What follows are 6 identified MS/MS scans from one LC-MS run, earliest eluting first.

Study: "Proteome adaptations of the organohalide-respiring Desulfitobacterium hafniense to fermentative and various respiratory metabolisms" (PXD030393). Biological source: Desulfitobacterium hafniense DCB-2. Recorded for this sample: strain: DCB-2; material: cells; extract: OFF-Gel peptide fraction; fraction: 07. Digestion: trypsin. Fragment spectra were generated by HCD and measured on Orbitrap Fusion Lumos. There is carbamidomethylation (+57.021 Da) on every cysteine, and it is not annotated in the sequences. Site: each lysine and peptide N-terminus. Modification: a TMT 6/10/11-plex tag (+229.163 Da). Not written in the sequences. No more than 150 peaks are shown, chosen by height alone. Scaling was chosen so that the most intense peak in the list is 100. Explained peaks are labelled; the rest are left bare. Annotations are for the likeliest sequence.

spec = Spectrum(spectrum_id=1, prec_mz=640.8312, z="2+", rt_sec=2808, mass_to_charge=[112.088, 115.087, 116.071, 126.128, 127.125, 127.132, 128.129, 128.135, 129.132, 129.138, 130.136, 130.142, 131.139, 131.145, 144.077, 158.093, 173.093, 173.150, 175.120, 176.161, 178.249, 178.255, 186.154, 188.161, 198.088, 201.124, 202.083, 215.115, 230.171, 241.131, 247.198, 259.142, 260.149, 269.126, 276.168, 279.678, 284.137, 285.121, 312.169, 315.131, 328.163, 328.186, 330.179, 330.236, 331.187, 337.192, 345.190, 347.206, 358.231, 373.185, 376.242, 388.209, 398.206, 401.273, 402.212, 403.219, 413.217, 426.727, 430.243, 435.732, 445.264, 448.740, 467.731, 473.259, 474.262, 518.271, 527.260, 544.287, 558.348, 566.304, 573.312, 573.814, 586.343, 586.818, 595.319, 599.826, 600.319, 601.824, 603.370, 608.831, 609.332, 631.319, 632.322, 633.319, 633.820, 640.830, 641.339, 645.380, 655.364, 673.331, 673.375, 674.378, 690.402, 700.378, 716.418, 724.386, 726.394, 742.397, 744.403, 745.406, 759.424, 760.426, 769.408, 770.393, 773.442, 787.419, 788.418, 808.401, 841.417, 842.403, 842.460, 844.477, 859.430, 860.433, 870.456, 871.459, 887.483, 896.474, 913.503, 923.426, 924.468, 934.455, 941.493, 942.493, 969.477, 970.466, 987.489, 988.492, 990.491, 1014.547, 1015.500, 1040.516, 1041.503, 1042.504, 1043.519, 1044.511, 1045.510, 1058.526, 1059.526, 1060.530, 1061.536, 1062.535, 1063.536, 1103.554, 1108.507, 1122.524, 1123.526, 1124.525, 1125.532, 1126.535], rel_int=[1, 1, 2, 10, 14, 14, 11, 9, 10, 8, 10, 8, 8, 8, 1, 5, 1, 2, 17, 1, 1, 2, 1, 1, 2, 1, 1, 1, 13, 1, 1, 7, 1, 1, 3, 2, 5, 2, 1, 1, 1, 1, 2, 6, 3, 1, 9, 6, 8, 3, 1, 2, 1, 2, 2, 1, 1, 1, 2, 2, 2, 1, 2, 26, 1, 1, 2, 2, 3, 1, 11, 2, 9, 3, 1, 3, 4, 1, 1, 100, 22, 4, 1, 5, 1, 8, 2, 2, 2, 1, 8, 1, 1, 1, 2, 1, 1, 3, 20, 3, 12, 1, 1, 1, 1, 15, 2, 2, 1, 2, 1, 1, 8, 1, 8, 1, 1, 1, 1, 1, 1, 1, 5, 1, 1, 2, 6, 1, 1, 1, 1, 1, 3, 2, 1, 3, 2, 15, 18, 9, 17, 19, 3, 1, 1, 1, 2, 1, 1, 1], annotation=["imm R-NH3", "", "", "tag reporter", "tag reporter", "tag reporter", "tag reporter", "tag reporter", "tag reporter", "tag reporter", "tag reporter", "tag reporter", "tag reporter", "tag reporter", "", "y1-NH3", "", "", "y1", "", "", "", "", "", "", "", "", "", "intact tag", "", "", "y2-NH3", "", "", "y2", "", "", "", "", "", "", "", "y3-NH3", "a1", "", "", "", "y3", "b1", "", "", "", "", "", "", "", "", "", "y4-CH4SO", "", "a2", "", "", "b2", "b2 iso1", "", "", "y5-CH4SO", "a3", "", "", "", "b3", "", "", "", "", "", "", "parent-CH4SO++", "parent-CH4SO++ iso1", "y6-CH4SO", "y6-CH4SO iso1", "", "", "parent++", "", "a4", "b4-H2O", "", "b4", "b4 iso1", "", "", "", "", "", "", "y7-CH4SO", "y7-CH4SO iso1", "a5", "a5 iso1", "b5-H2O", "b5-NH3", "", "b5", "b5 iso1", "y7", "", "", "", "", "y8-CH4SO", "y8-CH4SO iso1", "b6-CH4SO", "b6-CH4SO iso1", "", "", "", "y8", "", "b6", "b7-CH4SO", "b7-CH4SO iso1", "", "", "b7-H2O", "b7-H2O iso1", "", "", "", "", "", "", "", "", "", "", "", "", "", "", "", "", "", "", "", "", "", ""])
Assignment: QDISNM[+15.9949]ATR
P(correct): 99%
Alternative assignments: nothing close
Molecular formula: C48[13C]4H90N15[15N]O19S; Matched intensity: 67%

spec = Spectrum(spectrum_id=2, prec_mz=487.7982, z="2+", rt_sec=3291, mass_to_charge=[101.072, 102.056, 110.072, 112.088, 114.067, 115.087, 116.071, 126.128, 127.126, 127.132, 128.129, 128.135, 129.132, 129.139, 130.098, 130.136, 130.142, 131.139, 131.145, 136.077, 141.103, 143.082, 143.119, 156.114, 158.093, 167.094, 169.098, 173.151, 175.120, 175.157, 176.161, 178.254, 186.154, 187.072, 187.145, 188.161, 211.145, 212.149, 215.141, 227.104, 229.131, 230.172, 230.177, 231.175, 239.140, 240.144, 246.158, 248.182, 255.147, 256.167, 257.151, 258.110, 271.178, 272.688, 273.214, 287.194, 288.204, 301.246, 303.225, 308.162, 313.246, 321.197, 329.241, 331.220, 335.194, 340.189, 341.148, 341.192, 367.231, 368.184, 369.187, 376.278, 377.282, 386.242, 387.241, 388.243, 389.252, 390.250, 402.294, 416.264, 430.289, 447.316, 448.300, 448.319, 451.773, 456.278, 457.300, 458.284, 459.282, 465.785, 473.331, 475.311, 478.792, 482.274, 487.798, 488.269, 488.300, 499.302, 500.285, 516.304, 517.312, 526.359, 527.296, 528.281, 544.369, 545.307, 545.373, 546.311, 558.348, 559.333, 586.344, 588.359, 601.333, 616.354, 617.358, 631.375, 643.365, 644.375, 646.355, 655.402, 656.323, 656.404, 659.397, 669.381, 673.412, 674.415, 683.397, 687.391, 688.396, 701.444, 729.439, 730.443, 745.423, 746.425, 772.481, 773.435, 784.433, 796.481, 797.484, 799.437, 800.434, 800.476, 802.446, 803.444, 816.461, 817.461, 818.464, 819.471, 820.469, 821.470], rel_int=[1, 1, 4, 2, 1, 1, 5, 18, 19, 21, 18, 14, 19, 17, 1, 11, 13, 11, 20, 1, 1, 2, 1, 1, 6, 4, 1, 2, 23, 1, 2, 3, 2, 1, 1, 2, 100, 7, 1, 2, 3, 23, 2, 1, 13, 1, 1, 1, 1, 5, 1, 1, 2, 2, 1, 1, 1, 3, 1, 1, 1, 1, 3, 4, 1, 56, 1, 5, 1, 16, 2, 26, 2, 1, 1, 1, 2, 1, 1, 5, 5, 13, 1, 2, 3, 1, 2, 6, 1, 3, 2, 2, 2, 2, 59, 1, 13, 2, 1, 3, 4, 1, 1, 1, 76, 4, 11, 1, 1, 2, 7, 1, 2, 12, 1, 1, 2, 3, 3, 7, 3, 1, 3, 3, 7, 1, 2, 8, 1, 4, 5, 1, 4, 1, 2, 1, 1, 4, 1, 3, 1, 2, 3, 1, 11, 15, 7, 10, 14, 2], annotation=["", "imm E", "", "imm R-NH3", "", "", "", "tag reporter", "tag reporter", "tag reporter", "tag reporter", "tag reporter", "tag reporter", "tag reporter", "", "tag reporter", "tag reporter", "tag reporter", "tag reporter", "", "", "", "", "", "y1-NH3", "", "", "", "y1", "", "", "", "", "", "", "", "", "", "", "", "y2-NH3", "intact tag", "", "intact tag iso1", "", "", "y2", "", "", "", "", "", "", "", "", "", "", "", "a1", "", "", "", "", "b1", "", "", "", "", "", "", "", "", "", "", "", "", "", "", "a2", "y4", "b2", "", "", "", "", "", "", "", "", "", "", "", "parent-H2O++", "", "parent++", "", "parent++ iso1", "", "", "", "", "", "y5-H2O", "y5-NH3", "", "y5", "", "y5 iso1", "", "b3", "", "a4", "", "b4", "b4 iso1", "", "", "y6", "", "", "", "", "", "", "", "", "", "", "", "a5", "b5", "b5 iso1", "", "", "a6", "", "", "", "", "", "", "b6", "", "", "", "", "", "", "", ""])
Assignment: TVEGIAR
P(correct): 90%
Alternative assignments: nothing close
Molecular formula: C39[13C]4H76N11[15N]O13; Matched intensity: 40%

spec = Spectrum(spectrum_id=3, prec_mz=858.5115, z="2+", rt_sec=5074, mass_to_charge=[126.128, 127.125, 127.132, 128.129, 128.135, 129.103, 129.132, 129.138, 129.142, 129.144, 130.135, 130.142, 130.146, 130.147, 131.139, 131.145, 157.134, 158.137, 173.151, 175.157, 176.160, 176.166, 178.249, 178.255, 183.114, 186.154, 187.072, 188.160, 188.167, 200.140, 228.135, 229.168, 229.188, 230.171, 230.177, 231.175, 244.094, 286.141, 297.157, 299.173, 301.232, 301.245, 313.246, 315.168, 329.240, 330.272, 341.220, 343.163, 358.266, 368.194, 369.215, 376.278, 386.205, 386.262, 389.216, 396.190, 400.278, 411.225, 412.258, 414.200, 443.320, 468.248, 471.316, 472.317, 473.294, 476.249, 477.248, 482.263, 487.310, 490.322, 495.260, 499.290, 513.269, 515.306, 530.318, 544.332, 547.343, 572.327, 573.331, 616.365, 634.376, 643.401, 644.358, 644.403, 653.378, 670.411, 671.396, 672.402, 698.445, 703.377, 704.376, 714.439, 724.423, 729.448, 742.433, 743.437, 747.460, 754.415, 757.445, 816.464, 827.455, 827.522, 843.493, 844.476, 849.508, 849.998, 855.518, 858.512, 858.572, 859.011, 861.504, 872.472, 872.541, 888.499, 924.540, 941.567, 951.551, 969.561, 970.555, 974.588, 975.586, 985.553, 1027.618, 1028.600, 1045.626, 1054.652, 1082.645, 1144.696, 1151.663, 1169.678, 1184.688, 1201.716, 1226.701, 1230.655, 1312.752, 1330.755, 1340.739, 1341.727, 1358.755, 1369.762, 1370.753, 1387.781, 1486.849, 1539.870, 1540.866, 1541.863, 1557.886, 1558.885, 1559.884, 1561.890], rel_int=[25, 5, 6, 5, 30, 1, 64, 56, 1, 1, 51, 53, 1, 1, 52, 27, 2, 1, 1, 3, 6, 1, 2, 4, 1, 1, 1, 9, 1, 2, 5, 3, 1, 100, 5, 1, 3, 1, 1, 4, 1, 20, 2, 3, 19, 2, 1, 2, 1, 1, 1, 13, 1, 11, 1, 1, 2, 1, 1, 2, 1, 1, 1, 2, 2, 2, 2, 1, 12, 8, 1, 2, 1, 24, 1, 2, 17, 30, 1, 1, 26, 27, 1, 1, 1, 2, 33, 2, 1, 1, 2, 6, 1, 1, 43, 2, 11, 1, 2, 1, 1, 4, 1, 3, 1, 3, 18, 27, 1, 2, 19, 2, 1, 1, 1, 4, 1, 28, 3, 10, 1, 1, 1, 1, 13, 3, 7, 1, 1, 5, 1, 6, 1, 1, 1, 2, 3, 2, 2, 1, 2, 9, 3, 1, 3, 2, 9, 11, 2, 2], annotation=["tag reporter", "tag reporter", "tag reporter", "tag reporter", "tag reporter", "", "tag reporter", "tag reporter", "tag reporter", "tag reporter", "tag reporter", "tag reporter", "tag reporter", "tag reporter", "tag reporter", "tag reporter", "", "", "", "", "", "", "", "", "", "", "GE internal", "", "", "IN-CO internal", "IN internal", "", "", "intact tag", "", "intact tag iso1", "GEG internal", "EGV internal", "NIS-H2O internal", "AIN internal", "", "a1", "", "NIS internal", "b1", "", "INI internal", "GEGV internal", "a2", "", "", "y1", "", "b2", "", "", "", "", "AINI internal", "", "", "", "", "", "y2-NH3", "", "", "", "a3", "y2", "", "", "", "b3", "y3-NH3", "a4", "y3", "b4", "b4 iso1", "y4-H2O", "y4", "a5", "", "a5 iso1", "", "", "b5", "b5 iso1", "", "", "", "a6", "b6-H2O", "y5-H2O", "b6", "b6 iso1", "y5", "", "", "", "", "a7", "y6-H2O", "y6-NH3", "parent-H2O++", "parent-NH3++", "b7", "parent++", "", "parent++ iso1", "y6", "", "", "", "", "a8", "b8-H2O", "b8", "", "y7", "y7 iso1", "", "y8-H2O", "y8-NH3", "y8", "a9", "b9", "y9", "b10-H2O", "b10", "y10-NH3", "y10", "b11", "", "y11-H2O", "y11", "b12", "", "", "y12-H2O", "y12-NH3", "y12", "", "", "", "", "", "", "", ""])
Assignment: VGEGVAINISGNK
P(correct): 99%
Alternative assignments: nothing close
Molecular formula: C69[13C]8H132N18[15N]2O23; Matched intensity: 88%

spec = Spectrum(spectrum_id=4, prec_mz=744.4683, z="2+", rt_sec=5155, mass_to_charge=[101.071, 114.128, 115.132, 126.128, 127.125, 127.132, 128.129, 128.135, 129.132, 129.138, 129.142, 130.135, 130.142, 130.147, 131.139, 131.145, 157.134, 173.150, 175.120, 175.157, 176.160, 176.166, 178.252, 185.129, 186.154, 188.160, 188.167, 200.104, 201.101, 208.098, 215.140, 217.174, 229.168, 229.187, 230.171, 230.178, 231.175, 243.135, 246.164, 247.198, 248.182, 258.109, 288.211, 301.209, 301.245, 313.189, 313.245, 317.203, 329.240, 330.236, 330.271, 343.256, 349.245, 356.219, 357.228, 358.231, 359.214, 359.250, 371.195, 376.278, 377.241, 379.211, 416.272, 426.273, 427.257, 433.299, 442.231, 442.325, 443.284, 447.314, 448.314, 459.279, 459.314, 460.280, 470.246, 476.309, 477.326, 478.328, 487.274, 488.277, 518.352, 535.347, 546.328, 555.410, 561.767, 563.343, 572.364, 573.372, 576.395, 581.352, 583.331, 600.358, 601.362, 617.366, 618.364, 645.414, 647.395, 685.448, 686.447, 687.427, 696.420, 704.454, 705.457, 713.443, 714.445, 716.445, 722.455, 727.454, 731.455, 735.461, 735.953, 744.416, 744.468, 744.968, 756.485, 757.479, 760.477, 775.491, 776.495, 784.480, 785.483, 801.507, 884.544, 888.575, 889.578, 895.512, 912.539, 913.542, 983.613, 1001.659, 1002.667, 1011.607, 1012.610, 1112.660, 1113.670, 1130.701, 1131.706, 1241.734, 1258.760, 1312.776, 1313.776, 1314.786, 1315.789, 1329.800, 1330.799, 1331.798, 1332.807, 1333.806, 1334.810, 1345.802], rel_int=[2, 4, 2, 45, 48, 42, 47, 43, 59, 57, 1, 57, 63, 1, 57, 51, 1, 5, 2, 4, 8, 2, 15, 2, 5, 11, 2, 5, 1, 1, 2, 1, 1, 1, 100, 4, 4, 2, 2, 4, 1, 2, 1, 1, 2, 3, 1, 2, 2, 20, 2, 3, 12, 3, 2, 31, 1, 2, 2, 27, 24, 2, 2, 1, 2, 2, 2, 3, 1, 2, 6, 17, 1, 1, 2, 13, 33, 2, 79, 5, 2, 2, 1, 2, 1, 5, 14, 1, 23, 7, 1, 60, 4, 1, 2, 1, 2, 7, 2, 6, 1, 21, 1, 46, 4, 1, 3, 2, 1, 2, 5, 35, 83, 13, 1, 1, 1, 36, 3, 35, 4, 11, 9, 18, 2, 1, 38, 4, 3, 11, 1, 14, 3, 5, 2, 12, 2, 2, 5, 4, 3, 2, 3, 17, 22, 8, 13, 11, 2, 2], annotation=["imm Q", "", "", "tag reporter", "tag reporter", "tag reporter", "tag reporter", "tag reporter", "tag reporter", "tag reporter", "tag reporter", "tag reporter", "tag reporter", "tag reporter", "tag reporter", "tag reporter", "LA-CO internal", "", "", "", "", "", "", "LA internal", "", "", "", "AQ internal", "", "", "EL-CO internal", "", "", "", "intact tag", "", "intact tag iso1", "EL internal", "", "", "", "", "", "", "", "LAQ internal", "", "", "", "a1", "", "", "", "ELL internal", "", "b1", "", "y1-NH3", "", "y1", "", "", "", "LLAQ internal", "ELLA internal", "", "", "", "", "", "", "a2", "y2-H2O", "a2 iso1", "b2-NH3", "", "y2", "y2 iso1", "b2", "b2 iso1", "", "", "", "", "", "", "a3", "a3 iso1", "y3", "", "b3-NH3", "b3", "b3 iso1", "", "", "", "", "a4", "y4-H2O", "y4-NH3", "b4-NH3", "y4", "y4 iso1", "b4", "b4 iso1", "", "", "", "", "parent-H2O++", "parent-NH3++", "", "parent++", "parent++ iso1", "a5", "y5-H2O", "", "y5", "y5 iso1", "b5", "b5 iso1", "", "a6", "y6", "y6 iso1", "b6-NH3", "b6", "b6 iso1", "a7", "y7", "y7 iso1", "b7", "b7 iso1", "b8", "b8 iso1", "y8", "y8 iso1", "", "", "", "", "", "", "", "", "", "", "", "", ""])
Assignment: QELLAQVTK
P(correct): 99%
Alternative assignments: nothing close
Molecular formula: C61[13C]8H120N14[15N]2O19; Matched intensity: 81%

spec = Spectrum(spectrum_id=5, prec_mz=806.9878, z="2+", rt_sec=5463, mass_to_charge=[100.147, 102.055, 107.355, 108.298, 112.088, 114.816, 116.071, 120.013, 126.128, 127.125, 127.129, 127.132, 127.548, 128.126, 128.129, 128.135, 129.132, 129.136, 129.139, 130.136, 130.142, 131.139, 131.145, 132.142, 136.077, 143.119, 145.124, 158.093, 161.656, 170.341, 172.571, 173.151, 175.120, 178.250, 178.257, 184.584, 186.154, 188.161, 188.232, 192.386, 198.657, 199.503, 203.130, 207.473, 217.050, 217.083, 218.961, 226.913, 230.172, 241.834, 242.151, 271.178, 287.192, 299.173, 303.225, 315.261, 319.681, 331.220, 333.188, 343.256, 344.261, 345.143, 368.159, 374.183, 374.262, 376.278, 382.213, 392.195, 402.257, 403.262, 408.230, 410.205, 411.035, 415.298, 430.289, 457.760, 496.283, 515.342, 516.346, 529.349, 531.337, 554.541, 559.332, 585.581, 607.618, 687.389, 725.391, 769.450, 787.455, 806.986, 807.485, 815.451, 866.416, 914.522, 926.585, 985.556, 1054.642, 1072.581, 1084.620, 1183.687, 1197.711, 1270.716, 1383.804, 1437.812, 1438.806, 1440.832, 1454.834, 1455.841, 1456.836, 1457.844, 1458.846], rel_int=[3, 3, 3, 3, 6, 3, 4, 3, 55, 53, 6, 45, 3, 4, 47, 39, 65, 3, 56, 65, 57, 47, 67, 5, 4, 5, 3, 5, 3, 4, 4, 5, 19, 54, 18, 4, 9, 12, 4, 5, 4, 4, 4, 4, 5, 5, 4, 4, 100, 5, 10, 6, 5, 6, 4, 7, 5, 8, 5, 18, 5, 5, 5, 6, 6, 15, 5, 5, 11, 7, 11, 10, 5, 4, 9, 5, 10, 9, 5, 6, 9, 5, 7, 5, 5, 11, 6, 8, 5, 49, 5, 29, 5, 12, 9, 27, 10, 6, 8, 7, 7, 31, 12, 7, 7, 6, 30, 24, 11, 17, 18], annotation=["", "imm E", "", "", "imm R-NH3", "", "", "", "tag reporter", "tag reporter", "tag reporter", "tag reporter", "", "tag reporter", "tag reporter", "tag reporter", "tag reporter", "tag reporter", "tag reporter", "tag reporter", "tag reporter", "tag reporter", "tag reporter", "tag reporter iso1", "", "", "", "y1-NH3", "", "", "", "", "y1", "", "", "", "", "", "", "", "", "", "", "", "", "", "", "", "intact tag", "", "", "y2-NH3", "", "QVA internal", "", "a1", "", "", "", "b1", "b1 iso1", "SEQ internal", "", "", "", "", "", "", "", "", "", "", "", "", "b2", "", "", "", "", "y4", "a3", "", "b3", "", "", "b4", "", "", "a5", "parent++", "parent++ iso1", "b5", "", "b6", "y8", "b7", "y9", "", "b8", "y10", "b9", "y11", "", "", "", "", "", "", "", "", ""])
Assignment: LSEQQVAVIQLR
P(correct): 99%
Alternative assignments: nothing close
Molecular formula: C68[13C]4H126N19[15N]O21; Matched intensity: 66%

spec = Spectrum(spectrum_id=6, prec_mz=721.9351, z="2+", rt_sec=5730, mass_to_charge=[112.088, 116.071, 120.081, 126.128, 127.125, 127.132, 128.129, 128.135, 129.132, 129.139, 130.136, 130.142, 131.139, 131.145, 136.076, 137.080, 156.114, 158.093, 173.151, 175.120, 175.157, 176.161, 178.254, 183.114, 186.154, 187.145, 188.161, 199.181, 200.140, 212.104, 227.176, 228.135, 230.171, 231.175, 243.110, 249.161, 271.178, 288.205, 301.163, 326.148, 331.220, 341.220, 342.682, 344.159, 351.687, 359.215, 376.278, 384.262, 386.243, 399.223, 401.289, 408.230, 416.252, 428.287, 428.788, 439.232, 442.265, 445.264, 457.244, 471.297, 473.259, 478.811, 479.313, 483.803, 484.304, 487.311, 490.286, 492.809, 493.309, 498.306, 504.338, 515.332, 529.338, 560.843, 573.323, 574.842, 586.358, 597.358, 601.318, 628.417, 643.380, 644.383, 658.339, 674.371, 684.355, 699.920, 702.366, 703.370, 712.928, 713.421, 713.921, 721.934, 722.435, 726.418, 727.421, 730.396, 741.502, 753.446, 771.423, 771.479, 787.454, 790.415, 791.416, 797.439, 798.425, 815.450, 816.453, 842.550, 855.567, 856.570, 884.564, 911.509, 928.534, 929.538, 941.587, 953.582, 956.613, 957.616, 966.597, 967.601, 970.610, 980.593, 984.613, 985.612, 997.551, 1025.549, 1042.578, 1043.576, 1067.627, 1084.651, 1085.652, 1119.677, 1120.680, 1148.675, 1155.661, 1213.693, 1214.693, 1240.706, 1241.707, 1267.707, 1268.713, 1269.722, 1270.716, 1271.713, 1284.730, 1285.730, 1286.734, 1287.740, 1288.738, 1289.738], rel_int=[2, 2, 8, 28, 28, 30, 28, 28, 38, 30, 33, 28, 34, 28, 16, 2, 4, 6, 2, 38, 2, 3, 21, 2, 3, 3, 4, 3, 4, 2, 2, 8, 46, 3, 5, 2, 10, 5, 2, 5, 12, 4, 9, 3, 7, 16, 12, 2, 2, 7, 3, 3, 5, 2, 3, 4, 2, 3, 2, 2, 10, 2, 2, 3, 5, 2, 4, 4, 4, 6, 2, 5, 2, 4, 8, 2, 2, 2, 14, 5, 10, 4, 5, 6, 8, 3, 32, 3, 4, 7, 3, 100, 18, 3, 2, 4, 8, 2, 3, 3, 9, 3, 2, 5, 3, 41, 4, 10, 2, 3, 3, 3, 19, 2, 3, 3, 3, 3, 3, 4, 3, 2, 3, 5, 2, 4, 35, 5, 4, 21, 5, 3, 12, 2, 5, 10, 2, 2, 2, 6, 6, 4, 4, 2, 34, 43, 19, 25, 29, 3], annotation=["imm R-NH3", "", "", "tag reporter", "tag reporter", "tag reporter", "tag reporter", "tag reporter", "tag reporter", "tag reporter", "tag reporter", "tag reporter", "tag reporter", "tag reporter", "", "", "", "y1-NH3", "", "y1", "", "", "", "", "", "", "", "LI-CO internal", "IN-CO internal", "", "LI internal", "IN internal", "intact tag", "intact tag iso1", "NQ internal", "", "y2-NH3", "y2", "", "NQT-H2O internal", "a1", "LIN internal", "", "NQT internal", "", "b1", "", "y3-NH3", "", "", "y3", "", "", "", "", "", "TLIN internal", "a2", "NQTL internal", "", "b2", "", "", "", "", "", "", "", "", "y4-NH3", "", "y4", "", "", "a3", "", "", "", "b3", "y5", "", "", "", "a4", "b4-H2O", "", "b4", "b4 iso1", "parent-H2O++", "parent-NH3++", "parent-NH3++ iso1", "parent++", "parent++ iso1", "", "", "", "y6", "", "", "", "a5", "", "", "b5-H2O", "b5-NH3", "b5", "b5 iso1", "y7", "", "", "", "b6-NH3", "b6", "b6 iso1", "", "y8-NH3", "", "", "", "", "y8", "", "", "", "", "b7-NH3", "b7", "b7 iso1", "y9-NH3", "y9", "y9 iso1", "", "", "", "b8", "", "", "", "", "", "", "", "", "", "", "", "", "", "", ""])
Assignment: ENQTLINILR
P(correct): 99%
Alternative assignments: nothing close
Molecular formula: C60[13C]4H112N17[15N]O19; Matched intensity: 67%